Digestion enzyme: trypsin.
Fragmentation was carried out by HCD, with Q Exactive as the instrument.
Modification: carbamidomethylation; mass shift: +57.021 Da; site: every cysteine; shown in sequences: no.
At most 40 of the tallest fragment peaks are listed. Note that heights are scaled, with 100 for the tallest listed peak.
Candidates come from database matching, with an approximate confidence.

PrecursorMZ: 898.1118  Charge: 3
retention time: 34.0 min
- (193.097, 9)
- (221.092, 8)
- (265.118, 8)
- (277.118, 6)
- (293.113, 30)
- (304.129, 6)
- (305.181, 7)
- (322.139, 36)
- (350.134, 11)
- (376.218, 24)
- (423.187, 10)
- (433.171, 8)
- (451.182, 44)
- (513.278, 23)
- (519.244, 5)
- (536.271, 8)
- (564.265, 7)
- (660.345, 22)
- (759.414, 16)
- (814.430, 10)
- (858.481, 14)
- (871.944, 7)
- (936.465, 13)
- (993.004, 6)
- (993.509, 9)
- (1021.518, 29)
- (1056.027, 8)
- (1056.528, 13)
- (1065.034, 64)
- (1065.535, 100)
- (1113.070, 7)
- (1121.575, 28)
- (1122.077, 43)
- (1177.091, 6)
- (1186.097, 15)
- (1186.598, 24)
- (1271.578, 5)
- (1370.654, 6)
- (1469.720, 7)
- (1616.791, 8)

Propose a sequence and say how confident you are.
{"TGYEISGIEDAERDANIVVFHAGTK": "99%"}

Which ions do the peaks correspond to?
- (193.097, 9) [internal GY-CO]
- (221.092, 8) [internal GY]
- (265.118, 8) [internal YE-CO]
- (277.118, 6) [?]
- (293.113, 30) [internal YE]
- (304.129, 6) [b(3)-H2O]
- (305.181, 7) [y(3)]
- (322.139, 36) [b(3)]
- (350.134, 11) [internal GYE]
- (376.218, 24) [y(4)]
- (423.187, 10) [a(4)]
- (433.171, 8) [b(4)-H2O]
- (451.182, 44) [b(4)]
- (513.278, 23) [y(5)]
- (519.244, 5) [?]
- (536.271, 8) [a(5)]
- (564.265, 7) [b(5)]
- (660.345, 22) [y(6)]
- (759.414, 16) [y(7)]
- (814.430, 10) [y(15)^2+]
- (858.481, 14) [y(8)]
- (871.944, 7) [y(16)^2+]
- (936.465, 13) [y(17)^2+]
- (993.004, 6) [y(18)^2+]
- (993.509, 9) [y(18)^2+ M+1]
- (1021.518, 29) [y(19)^2+]
- (1056.027, 8) [y(20)-H2O^2+]
- (1056.528, 13) [y(20)-NH3^2+]
- (1065.034, 64) [y(20)^2+]
- (1065.535, 100) [y(20)^2+ M+1]
- (1113.070, 7) [y(21)-NH3^2+]
- (1121.575, 28) [y(21)^2+]
- (1122.077, 43) [y(21)^2+ M+1]
- (1177.091, 6) [y(22)-H2O^2+]
- (1186.097, 15) [y(22)^2+]
- (1186.598, 24) [y(22)^2+ M+1]
- (1271.578, 5) [?]
- (1370.654, 6) [?]
- (1469.720, 7) [?]
- (1616.791, 8) [?]